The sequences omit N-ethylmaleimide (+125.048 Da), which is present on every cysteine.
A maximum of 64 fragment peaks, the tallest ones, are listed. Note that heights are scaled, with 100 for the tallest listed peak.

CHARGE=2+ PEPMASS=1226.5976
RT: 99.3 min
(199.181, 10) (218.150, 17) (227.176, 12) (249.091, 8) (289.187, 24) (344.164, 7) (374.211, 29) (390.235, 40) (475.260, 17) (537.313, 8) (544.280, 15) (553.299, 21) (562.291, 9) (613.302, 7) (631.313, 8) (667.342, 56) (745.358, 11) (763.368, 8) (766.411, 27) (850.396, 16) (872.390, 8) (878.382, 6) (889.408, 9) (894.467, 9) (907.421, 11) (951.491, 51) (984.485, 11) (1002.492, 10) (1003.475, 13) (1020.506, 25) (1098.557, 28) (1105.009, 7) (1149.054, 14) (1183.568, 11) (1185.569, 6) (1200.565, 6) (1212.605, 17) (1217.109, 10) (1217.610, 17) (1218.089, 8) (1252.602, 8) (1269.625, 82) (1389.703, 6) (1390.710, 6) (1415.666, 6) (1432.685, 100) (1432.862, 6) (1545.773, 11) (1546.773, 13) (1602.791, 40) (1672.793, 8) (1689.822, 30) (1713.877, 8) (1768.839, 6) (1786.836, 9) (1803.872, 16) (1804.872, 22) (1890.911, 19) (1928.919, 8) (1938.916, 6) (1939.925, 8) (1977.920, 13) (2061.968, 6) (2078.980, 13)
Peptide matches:
1) IIM[Oxidation]TSSNSGIYGNFGQVNYTAAK [99%]
Elemental formula: C107H166N28O36S; Calculated monoisotopic mass: 2451.1740 Da; Bond coverage: 20 of 22; Taxon: Drosophila melanogaster
Explained peaks:
- 1432.69: y13
- 1269.63: y12
- 667.34: y6
- 951.49: y9
- 1602.79: y15
- 390.24: y4
- 1689.82: y16
- 374.21: b3
- 1098.56: y10
- 766.41: y7
- 1020.51: b10
- 289.19: y3
- 1804.87: y17 iso1
- 553.30: y5
- 1890.91: y18
- 475.26: b4
- 218.15: y2
- 1212.61: y11
- 1803.87: y17
- 850.40: b8
- 544.28: b5-H2O
- 1003.48: b10-NH3
- 2078.98: y20
- 1977.92: y19
- 1546.77: y14 iso1
- 227.18: b2
- 1545.77: y14
- 1183.57: b11
- 907.42: b9
- 745.36: b7-H2O
- 199.18: a2
- 1002.49: b10-H2O
- 894.47: y8
- 562.29: b5
- 889.41: b9-H2O
- 1786.84: y17-NH3
- 1218.09: precursor-NH3^2
- 763.37: b7
- 1252.60: y12-NH3
- 1672.79: y16-NH3
- 249.09: int. M[Oxidation]T
- 631.31: b6-H2O
- 1415.67: y13-NH3
- 2061.97: y20-NH3

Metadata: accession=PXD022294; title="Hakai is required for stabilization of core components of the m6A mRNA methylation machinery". Species sampled: Drosophila melanogaster. The protease here was trypsin. Which instrument and fragmentation? Q Exactive Plus and HCD.